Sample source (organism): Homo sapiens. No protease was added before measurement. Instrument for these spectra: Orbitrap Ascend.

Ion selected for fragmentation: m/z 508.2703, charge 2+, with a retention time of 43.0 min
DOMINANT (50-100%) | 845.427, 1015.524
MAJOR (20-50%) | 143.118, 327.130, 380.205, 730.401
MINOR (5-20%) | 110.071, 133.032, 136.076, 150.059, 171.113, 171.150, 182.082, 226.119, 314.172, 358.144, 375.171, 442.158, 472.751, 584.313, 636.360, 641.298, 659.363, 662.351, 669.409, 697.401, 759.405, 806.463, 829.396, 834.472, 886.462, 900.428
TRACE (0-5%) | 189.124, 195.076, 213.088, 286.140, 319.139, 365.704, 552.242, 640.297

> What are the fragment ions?
ion	m/z
y1	182.082
y2	319.139
y5	659.363
y6	730.401
y6++	365.704
y7	845.427
y8++	472.751
b2	171.113
b3	286.140
b6	584.313
b7	697.401
a2	143.118
a7	669.409
immonium H	110.071
immonium Y	136.076

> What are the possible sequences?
{"AVDAARLHY": "99%"}

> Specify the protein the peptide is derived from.
WASH complex subunit 4 (WASHC4, Q2M389), residues 624 to 632.

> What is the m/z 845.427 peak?
You are looking at y7 at m/z 845.427, which corresponds to the last 7 residues (DAARLHY), charge 1+.